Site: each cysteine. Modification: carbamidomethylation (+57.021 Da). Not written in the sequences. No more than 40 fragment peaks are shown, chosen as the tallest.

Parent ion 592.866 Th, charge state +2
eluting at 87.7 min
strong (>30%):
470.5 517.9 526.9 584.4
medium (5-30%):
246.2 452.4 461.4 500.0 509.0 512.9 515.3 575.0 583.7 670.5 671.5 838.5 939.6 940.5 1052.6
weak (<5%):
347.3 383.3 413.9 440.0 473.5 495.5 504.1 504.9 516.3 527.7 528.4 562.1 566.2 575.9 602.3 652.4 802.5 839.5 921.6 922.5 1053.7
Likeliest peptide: DAAVILSGVLVK (very likely, 90%)
Share of listed intensity explained: 30%
Bond coverage: 5 of 11
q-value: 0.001
Neutral mass: 1183.717 Da
Explained peaks: y2 at 246.2, y5 at 515.3, y6 at 602.3, y10^2 at 500.0, b5 at 470.5, b7 at 670.5, b10 at 939.6, y11-NH3 at 1052.6, b5-H2O at 452.4, b7-H2O at 652.4, b10-H2O at 921.6, y5+i at 516.3, b7+i at 671.5, b10-H2O+i at 922.5, b10+i at 940.5, y11-NH3+i at 1053.7

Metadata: Digestion protease: trypsin. The mass spectrometer used was LTQ Orbitrap Velos, with CID as the fragmentation method. MS2 resolution: low (0.5 m/z tolerance).